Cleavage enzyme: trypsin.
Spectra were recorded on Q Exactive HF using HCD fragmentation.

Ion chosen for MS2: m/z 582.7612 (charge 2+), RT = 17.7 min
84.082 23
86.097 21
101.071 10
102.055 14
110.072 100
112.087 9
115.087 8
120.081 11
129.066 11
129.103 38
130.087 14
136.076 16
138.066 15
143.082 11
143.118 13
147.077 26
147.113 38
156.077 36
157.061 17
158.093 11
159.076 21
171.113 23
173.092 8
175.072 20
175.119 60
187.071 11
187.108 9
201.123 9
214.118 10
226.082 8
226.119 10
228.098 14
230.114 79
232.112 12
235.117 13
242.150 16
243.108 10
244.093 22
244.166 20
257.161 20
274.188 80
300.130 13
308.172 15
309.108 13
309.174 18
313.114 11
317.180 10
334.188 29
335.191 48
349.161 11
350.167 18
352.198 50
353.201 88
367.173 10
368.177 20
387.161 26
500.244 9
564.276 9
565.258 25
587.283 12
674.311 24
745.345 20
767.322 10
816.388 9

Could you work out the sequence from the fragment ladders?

Precursor m/z 582.7612, charge 2+, neutral mass 1163.508 Da.

Reading the y ions from the C-terminus, with water plus a proton (19.018) as the start:
y1 156.077: +137.059 = H
y2 243.108: +87.031 = S
y3 300.130: +57.022 = G
y4 387.161: +87.031 = S
y5 500.244: +113.083 = L/I
y6 587.283: +87.039 = S
y7 674.311: +87.028 = S
y8 745.345: +71.034 = A
y9 816.388: +71.043 = A
Remainder from the last y ion to MH+: 348.13 = a gap of unknown composition

Putting the steps together: {348.13}AASSLSGSH. This is not a full sequence. Read L as L or I.

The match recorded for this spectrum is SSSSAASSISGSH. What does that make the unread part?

- SSSS: calculated 348.128, observed 348.13
Whole peptide: calculated 1163.505 Da, measured 1163.508.

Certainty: almost certain, 99%
Annotated peaks:
156.08 → y1
243.11 → y2
300.13 → y3
387.16 → y4
500.24 → y5
587.28 → y6
674.31 → y7
745.35 → y8
816.39 → y9
175.07 → b2
138.07 → y1-H2O
157.06 → b2-H2O
244.09 → b3-H2O
147.08 → a2
230.11 → internal-SAA
86.10 → Imm-L/I
110.07 → Imm-H